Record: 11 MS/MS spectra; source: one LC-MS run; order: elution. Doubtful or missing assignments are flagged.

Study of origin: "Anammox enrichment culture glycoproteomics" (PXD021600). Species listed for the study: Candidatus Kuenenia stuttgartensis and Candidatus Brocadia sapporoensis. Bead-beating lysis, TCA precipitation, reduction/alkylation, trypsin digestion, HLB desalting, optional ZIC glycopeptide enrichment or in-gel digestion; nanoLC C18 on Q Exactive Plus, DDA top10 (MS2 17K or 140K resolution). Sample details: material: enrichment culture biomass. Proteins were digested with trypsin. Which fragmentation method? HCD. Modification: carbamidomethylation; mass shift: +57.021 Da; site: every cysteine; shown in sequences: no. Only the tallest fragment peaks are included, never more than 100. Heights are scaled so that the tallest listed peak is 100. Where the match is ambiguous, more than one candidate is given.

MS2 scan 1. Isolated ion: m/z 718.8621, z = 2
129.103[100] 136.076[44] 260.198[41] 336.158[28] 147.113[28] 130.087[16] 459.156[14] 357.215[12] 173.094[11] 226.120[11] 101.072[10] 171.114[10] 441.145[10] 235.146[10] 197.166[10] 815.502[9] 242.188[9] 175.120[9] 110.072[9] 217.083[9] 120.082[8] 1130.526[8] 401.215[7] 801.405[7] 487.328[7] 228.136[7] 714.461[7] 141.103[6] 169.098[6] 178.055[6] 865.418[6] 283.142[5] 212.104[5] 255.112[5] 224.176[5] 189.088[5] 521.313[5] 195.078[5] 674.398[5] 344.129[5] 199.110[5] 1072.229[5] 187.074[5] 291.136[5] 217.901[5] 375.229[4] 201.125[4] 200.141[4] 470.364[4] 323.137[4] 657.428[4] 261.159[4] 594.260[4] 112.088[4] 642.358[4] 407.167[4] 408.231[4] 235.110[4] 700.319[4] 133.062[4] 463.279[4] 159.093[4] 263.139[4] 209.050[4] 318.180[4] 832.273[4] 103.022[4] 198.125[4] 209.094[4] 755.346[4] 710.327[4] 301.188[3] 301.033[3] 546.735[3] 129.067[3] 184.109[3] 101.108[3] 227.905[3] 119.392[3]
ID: KIDDVSALEM[Oxidation]GNK selected as M+1 [0.85] / none of these [0.15]
Neutral mass: 1435.710 Da (M+1 peak); Residues the ladder does not order: K1-I2, D4-V5, S6-L8, E9-M10
Peak labels: 147.113 y1 | 261.159 y2 | 318.180 y3 | 594.260 y5 | 865.418 y8 | 242.188 b2 | 357.215 b3 | 129.103 y1-H2O | 130.087 y1-NH3 | 401.215 y4-CH4SO | 224.176 b2-H2O | 101.108 a1

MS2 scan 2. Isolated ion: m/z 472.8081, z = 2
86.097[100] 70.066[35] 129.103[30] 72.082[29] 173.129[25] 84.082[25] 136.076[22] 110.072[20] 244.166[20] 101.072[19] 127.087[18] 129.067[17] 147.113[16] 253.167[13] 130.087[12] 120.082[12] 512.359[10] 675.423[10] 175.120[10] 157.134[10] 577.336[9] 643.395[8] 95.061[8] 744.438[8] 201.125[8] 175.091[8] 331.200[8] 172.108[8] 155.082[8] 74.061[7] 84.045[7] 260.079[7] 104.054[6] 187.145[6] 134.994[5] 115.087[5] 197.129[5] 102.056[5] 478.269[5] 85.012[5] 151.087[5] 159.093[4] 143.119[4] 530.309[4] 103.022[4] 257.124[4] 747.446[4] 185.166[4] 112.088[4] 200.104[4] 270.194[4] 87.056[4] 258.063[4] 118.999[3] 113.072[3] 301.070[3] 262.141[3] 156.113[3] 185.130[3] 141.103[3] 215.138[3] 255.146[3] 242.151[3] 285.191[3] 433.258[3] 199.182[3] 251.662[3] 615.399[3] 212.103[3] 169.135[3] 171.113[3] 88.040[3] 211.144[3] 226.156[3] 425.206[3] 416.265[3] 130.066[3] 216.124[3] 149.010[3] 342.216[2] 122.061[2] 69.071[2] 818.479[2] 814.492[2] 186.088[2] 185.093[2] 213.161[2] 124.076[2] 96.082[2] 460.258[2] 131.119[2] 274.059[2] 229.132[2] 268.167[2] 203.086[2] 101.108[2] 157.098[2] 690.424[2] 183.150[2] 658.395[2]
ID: LRYPLIR[Methyl] [0.70] / none of these [0.30]
Neutral mass: 943.602 Da
Peak labels: 512.359 y4 | 675.423 y5 | 416.265 y6(2+) | 270.194 b2 | 433.258 b3 | 530.309 b4 | 643.395 b5 | 172.108 y1-NH3 | 285.191 y2-NH3 | 658.395 y5-NH3 | 814.492 y6-NH3 | 253.167 b2-NH3 | 615.399 a5 | 70.066 imm. P | 86.097 imm. L/I | 112.088 imm. R-NH3 | 136.076 imm. Y

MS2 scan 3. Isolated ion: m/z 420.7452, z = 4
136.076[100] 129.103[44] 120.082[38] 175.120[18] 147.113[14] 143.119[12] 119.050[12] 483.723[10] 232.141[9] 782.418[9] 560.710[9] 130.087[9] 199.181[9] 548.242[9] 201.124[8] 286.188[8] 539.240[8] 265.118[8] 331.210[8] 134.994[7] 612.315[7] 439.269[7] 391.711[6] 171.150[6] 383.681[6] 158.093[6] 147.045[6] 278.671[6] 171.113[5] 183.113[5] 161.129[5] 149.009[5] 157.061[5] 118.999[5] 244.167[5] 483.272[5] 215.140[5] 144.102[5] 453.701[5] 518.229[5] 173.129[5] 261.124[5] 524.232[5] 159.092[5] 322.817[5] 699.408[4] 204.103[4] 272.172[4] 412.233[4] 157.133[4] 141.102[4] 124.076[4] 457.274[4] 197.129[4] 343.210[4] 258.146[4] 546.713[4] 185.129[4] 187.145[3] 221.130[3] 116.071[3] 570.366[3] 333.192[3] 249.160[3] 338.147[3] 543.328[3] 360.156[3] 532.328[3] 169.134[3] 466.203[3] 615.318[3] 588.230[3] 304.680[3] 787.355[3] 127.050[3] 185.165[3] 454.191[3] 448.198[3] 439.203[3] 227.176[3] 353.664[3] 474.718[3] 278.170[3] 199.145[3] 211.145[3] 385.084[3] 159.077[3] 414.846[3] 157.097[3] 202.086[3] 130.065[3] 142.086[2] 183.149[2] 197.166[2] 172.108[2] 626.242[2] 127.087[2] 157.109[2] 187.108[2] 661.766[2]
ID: KNLTLEVVGLEAHQK selected as M+1 [0.90]
Neutral mass: 1678.952 Da (M+1 peak); Residues the ladder does not order: K1-T4, G9-L10, H13-Q14
Peak labels: 147.113 y1 | 412.233 y3 | 483.272 y4 | 612.315 y5 | 782.418 y7 | 391.711 y7(2+) | 457.274 b4 | 570.366 b5 | 699.408 b6 | 129.103 y1-H2O | 130.087 y1-NH3 | 258.146 y2-NH3 | 439.269 b4-H2O

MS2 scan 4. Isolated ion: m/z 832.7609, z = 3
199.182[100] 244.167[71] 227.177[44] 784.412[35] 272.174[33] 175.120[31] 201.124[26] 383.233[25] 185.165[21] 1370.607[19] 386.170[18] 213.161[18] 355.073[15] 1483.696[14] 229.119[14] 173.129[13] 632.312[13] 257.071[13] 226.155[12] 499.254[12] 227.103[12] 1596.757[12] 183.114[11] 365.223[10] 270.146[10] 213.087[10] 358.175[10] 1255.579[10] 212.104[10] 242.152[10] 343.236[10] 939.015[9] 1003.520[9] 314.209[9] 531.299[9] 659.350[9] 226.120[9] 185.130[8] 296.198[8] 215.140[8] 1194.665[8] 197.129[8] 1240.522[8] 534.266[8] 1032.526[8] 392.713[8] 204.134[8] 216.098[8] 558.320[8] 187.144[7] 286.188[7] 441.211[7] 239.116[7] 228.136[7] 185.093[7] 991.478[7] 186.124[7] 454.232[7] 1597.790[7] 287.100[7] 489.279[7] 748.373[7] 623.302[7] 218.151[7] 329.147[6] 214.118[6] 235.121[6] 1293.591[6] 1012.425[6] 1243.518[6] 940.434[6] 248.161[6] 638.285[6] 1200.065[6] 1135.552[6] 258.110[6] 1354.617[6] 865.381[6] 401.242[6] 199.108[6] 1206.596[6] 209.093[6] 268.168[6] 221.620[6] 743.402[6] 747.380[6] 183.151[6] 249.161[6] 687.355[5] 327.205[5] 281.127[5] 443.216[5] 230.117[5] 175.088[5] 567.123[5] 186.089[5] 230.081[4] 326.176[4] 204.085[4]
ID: IISSIGDNVIIDCGYKSEGMVPK selected as M+1 [0.98]
Neutral mass: 2495.261 Da (M+1 peak); Residues the ladder does not order: G6-I10, C13-K16, S17-E18, G19-M20, P22-K23
Peak labels: 244.167 y2 | 343.236 y3 | 531.299 y5 | 747.380 y7 | 1255.579 y11 | 1370.607 y12 | 1483.696 y13 | 991.478 y18(2+) | 227.177 b2 | 314.209 b3 | 401.242 b4 | 226.155 y2-H2O | 296.198 b3-H2O | 383.233 b4-H2O | 199.182 a2 | 287.100 int GDN | 327.205 int NVI | 329.147 int DNV | 386.170 int GDNV

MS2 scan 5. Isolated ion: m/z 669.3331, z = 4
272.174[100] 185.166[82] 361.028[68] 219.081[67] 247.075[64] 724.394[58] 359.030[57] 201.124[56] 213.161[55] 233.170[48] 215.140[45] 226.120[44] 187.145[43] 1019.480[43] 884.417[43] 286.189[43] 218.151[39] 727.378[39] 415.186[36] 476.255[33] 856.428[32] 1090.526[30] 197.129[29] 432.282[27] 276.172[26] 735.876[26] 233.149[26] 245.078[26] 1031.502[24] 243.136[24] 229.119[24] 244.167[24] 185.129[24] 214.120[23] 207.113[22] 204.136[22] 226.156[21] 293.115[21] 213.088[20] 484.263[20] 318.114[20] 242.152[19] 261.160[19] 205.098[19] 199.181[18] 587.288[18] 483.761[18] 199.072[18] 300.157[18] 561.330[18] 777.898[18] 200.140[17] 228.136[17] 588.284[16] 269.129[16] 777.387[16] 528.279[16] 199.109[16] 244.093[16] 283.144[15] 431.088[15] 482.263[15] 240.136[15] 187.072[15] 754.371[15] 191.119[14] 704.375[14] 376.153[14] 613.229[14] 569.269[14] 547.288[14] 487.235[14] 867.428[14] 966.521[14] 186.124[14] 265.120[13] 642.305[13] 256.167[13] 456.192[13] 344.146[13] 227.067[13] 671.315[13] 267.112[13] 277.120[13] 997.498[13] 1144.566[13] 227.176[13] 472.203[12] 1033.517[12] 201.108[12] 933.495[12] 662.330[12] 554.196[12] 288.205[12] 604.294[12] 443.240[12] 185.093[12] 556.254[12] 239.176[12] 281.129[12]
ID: IVFKPDHEIFEDTAFCYETIAK selected as M+1 [0.90]
Neutral mass: 2673.303 Da (M+1 peak); Residues the ladder does not order: I1-V2, F3-E8, I9-D12, T13-A14, T19-I20, A21-K22
Peak labels: 218.151 y2 | 432.282 y4 | 561.330 y5 | 724.394 y6 | 884.417 y7 | 1031.502 y8 | 213.161 b2 | 966.521 b8 | 483.761 b8(2+) | 735.876 b12(2+) | 200.140 y2-H2O | 201.124 y2-NH3 | 777.387 b13-H2O(2+) | 777.898 b13-NH3(2+) | 185.166 a2 | 484.263 b8(2+) M+1

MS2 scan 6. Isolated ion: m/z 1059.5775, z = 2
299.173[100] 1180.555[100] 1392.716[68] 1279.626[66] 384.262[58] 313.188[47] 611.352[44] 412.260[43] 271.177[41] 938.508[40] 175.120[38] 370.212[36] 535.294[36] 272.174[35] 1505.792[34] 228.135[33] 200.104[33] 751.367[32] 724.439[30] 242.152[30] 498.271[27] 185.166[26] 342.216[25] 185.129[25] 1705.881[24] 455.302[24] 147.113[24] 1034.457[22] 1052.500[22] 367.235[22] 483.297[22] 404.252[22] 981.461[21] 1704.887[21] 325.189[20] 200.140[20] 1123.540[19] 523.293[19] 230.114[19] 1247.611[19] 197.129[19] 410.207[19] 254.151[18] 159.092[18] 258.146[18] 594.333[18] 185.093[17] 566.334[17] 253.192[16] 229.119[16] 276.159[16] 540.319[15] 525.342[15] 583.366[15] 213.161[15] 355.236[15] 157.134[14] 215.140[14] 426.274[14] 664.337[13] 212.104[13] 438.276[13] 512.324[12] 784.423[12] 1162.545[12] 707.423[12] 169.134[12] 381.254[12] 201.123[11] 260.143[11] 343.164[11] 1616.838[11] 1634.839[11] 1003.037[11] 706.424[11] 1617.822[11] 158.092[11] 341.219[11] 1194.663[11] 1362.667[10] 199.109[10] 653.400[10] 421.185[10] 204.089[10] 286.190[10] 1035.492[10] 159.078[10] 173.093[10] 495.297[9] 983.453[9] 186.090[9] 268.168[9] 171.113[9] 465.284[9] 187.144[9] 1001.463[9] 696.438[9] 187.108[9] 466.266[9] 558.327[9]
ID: LAGGIAQILVGAATESEMKEK selected as M+2 [0.99]
Neutral mass: 2117.140 Da (M+2 peak); Residues the ladder does not order: L1-A2, T14-E15
Peak labels: 147.113 y1 | 276.159 y2 | 404.252 y3 | 535.294 y4 | 664.337 y5 | 751.367 y6 | 981.461 y8 | 1052.500 y9 | 1123.540 y10 | 1180.555 y11 | 1279.626 y12 | 1392.716 y13 | 1505.792 y14 | 1704.887 y16 | 185.129 b2 | 242.152 b3 | 299.173 b4 | 412.260 b5 | 483.297 b6 | 611.352 b7 | 724.439 b8 | 258.146 y2-H2O | 1035.492 y9-NH3 | 1162.545 y11-H2O | 1616.838 y15-NH3 | 465.284 b6-H2O | 594.333 b7-NH3 | 706.424 b8-H2O | 707.423 b8-NH3 | 157.134 a2 | 271.177 a4 | 384.262 a5 | 455.302 a6 | 171.113 int GI | 173.093 int AT | 185.166 int LV-CO | 186.090 int AGG | 200.104 int AQ | 213.161 int LV | 228.135 int GGI | 260.143 int MK | 313.188 int IAQ | 341.219 int LVGA | 355.236 int QIL | 370.212 int GIAQ | 426.274 int IAQI | 1705.881 y16 M+1

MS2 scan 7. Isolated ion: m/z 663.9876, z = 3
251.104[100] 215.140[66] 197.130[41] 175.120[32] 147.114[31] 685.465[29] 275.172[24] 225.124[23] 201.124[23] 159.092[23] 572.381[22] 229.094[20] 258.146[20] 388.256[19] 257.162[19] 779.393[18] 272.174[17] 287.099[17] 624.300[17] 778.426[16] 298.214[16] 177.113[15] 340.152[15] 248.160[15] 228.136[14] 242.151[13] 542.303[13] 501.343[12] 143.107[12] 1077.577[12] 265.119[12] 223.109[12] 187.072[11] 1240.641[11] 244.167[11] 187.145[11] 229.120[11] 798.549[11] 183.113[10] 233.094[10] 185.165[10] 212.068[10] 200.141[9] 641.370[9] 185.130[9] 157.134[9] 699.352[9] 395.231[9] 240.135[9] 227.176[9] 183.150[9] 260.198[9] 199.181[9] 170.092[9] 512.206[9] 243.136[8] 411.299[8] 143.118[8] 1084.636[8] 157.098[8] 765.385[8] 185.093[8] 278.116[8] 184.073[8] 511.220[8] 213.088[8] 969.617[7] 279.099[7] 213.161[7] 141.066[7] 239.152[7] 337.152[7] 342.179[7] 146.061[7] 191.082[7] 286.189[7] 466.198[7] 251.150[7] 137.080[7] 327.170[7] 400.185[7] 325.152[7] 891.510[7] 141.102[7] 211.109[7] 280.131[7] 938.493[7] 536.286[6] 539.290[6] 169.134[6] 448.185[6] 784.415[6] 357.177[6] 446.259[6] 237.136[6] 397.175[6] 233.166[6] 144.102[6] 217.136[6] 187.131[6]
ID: DYNNLEYGELHVFFTK selected as M+1 [0.90]
Neutral mass: 1988.941 Da (M+1 peak); Residues the ladder does not order: D1-Y2, N3-E6, G8-E9
Peak labels: 147.114 y1 | 248.160 y2 | 395.231 y3 | 542.303 y4 | 641.370 y5 | 778.426 y6 | 891.510 y7 | 446.259 y7(2+) | 1077.577 y9 | 539.290 y9(2+) | 1240.641 y10 | 279.099 b2 | 251.104 a2

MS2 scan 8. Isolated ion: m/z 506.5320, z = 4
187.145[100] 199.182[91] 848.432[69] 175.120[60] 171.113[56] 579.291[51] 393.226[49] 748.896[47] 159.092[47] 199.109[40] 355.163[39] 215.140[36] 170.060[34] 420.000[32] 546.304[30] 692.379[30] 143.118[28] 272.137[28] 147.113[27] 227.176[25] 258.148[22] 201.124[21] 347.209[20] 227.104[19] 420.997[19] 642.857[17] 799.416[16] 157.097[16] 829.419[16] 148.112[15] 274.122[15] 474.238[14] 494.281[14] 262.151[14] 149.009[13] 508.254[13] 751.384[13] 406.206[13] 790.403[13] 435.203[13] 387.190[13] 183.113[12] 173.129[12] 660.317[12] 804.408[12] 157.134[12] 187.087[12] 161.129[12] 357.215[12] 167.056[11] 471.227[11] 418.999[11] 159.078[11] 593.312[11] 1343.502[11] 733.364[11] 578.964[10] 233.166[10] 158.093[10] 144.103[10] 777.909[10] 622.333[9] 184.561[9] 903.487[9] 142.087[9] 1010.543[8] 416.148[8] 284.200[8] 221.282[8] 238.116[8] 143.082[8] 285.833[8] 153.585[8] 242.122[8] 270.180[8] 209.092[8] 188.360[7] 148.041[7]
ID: LITPTPDRLWHIADAFR selected as M+1 [0.99]
Neutral mass: 2022.099 Da (M+1 peak); Residues the ladder does not order: T3-P4, P6-D7, R8-W10, A15-F16
Peak labels: 175.120 y1 | 393.226 y3 | 508.254 y4 | 579.291 y5 | 692.379 y6 | 829.419 y7 | 642.857 y10(2+) | 748.896 y12(2+) | 799.416 y13(2+) | 227.176 b2 | 158.093 y1-NH3 | 406.206 y7-H2O(2+) | 790.403 y13-H2O(2+) | 199.182 a2 | 159.092 imm. W

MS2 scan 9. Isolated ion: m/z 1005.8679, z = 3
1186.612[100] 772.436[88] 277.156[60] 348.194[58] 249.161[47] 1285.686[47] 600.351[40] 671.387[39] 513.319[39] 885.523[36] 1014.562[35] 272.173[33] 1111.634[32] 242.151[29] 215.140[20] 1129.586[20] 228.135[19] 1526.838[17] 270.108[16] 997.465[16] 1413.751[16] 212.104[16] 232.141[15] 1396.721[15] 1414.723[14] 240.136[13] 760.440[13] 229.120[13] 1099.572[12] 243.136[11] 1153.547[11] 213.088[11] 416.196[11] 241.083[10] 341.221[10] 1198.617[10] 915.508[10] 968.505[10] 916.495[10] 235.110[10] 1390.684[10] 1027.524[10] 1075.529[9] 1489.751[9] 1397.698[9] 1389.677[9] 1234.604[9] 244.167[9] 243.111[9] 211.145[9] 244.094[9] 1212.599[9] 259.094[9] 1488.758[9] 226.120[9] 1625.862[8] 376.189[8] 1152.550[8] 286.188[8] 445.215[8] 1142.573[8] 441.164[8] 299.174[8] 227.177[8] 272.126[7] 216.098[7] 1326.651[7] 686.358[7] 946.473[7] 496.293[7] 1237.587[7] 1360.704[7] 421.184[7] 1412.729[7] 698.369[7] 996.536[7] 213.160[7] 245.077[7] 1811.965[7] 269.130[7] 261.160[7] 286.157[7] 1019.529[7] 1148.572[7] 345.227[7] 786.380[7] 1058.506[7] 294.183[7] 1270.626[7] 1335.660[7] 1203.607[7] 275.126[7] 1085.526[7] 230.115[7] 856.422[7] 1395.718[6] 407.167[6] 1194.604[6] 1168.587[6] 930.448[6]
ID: LYALNQDGAEKWVLQVGDEITASPAIGR selected as M+1 [0.99]
Neutral mass: 3014.582 Da (M+1 peak); Residues the ladder does not order: L1-Y2, L4-A9, P24-A25, G27-R28
Peak labels: 232.141 y2 | 345.227 y3 | 513.319 y5 | 600.351 y6 | 671.387 y7 | 772.436 y8 | 885.523 y9 | 1014.562 y10 | 1129.586 y11 | 1186.612 y12 | 1285.686 y13 | 1413.751 y14 | 1526.838 y15 | 1811.965 y17 | 277.156 b2 | 348.194 b3 | 946.473 b9 | 1075.529 b10 | 1203.607 b11 | 1389.677 b12 | 1488.758 b13 | 496.293 y5-NH3 | 1168.587 y12-H2O | 1395.718 y14-H2O | 1396.721 y14-NH3 | 698.369 y14-H2O(2+) | 1360.704 y26-H2O(2+) | 686.358 b6-NH3 | 249.161 a2 | 213.160 int VL | 215.140 int IT | 216.098 int QD-CO | 228.135 int LN | 235.110 int YA | 242.151 int LQ | 243.111 int NQ | 243.136 int EI | 244.094 int QD | 245.077 int DE | 272.126 int VGD | 286.157 int WV | 299.174 int ALN | 341.221 int VLQ | 1390.684 b12 M+1 | 1489.751 b13 M+1

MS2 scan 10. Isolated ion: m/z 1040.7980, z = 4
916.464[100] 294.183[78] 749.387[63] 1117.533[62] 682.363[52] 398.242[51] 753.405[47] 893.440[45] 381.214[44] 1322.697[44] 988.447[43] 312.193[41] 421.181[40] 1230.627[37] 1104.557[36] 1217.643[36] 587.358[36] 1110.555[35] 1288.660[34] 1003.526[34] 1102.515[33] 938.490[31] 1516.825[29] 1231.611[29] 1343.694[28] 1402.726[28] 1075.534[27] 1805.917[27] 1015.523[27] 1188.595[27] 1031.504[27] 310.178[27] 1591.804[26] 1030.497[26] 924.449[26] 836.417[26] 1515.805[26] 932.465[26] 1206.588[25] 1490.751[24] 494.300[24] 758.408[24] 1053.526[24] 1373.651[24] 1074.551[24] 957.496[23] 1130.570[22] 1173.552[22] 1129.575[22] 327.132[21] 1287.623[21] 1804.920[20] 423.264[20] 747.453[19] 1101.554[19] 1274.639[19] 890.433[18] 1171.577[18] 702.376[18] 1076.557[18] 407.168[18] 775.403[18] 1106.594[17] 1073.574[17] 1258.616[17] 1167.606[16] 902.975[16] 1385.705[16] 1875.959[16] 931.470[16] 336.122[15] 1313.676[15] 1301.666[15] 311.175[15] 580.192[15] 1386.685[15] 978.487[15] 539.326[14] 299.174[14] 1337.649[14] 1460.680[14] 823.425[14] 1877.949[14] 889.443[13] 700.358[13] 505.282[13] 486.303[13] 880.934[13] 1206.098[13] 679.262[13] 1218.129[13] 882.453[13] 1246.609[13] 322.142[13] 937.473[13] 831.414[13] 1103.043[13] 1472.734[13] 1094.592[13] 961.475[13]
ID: TILDAGEKEFLANLPLTLNTEAGGVTFLLSHGSPGGDIYK selected as M+1 [0.85] / none of these [0.15]
Neutral mass: 4159.163 Da (M+1 peak); Residues the ladder does not order: T1-E7, K8-E9, P15-L18, T20-E21, G23-V25, P34-D37, Y39-K40
Peak labels: 310.178 y2 | 423.264 y3 | 749.387 y7 | 836.417 y8 | 893.440 y9 | 1030.497 y10 | 1117.533 y11 | 1230.627 y12 | 1343.694 y13 | 1490.751 y14 | 1591.804 y15 | 1804.920 y18 | 902.975 y18(2+) | 1875.959 y19 | 938.490 y19(2+) | 1053.526 y21(2+) | 1110.555 y22(2+) | 1322.697 y26(2+) | 700.358 b7 | 957.496 b9 | 1104.557 b10 | 1217.643 b11 | 1288.660 b12 | 1402.726 b13 | 1515.805 b14 | 758.408 b14(2+) | 1472.734 y14-H2O | 1101.554 y22-H2O(2+) | 1313.676 y26-H2O(2+) | 1385.705 b13-NH3 | 294.183 int PLT-H2O | 299.174 int LAN | 312.193 int PLT | 327.132 int PGGD | 1031.504 y10 M+1 | 1805.917 y18 M+1

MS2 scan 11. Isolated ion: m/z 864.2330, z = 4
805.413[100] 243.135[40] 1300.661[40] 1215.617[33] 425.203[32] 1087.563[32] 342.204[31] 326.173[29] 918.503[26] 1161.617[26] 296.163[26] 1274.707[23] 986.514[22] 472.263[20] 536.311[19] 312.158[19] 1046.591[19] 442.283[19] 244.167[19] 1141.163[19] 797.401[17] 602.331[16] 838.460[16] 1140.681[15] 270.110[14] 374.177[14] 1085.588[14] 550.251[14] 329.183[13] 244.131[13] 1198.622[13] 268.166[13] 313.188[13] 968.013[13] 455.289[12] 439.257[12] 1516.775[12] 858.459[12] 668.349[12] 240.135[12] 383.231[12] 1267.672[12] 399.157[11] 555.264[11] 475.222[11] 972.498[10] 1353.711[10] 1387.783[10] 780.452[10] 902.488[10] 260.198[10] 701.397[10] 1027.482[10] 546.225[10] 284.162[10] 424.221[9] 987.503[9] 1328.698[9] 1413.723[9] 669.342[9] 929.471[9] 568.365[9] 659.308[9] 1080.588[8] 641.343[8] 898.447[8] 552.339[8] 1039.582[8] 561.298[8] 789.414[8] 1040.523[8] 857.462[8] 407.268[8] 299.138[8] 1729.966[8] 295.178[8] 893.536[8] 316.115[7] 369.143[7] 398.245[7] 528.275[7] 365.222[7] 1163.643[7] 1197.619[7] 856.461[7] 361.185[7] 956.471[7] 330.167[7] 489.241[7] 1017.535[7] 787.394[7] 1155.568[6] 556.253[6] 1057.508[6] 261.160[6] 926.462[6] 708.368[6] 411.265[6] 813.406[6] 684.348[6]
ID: QALEMIETEKPDLIILDLLLDKLPGDEFLK selected as M+1 [0.90]
Neutral mass: 3452.903 Da (M+1 peak); Residues the ladder does not order: Q1-L3, E4-K10, P11-L18, L29-K30
Peak labels: 260.198 y2 | 407.268 y3 | 536.311 y4 | 326.173 y5(2+) | 708.368 y6 | 805.413 y7 | 918.503 y8 | 1046.591 y9 | 1161.617 y10 | 1274.707 y11 | 1387.783 y12 | 1140.681 y20(2+) | 313.188 b3 | 787.394 y7-H2O | 295.178 b3-H2O | 296.163 b3-NH3 | 424.221 b4-H2O | 425.203 b4-NH3 | 555.264 b5-H2O | 556.253 b5-NH3 | 668.349 b6-H2O | 669.342 b6-NH3 | 797.401 b7-H2O | 898.447 b8-H2O | 1027.482 b9-H2O | 1155.568 b10-H2O | 968.013 b17-H2O(2+) | 268.166 int LPG | 270.110 int PGD | 342.204 int DLI | 374.177 int LEM | 399.157 int PGDE | 439.257 int PDLI | 455.289 int DLII | 475.222 int MIET | 546.225 int PGDEF | 552.339 int PDLII | 659.308 int PGDEFL